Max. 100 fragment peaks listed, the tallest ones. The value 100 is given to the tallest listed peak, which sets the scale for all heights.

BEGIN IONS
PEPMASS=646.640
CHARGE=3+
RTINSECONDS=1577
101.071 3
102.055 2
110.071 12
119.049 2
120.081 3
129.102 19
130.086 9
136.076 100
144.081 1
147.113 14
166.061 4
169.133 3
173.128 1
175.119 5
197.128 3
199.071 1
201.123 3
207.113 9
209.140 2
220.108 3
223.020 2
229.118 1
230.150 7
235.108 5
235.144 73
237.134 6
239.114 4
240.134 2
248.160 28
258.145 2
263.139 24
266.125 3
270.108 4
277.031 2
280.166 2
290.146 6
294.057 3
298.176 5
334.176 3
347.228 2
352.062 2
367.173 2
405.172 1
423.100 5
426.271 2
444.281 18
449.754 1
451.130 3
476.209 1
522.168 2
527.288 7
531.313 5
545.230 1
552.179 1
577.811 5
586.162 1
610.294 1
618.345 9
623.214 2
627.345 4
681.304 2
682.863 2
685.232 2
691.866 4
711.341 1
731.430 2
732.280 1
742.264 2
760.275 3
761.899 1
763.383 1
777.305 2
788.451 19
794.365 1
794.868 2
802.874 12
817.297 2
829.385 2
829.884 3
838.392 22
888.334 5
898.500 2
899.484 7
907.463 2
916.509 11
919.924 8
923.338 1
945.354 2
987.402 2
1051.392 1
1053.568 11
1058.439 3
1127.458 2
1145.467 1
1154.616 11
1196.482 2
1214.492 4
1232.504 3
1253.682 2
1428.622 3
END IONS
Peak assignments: y_1 +K at 147.113 | y_2 +T at 248.160 | y_3 +V at 347.228 | y_4 +P at 444.281 | y_5 +S at 531.313 | y_6 +S at 618.345 | y_7 +L at 731.430 | y_8 +G at 788.451 | y_9 +Q at 916.509 | y_10 +H at 1053.568 | y_10(2+) at 527.288 | y_11 +T at 1154.616 | y_11(2+) at 577.811 | y_12 +V at 1253.682 | y_12(2+) at 627.345 | y_13(2+) +E at 691.866 | y_14(2+) +C[+119.0041] at 802.874 | y_15(2+) +A at 838.392 | y_16(2+) +Y at 919.924 | b_2 +VY at 263.139 | b_3 +A at 334.176 | b_5 +C[+119.0041]E at 685.232 | y_1-H2O at 129.102 | y_1-NH3 at 130.086 | y_2-H2O at 230.150 | y_4-H2O at 426.271 | y_9-H2O at 898.500 | y_9-NH3 at 899.484 | y_9-H2O(2+) at 449.754 | y_13-H2O(2+) at 682.863 | y_14-NH3(2+) at 794.365 | y_15-H2O(2+) at 829.385 | y_15-NH3(2+) at 829.884 | a_2 at 235.144 | int. PV-CO at 169.133 | int. VT-CO at 173.128 | int. PV at 197.128 | int. VT at 201.123 | int. YA-CO at 207.113 | int. EV at 229.118 | int. YA at 235.108 | int. TH at 239.114 | int. GLS-H2O at 240.134 | int. GLS at 258.145 | int. HQ at 266.125 | int. PVT-H2O at 280.166 | int. AC[+119.0041] at 294.057 | int. PVT at 298.176 | int. C[+119.0041]E at 352.062 | int. THQ at 367.173 | int. AC[+119.0041]E at 423.100 | int. C[+119.0041]EV at 451.130 | int. AC[+119.0041]EV at 522.168 | int. C[+119.0041]EVT at 552.179 | int. YAC[+119.0041]E at 586.162 | Imm-Q at 101.071 | Imm-E at 102.055 | Imm-H at 110.071 | Imm-Y at 136.076 | y_14-NH3(2+) 13C at 794.868
Best candidate: VYAC[+119.0041]EVTHQGLSSPVTK (prob. 0.90)
Modifications: cysteinylation on C4; Molecular formula: C82H132N22O28S2; Calculated mass: 1936.9023 Da; Matched intensity: 85%; Backbone bonds with an ion: 16 of 16; Precursor neutral mass: 1936.898 Da; Residues the ladder does not order: none

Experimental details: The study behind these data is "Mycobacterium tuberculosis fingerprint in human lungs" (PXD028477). Species listed for the study: Homo sapiens and Mycobacterium tuberculosis H37Rv. For digestion, trypsin was used. MS instrument: Q Exactive HF-X.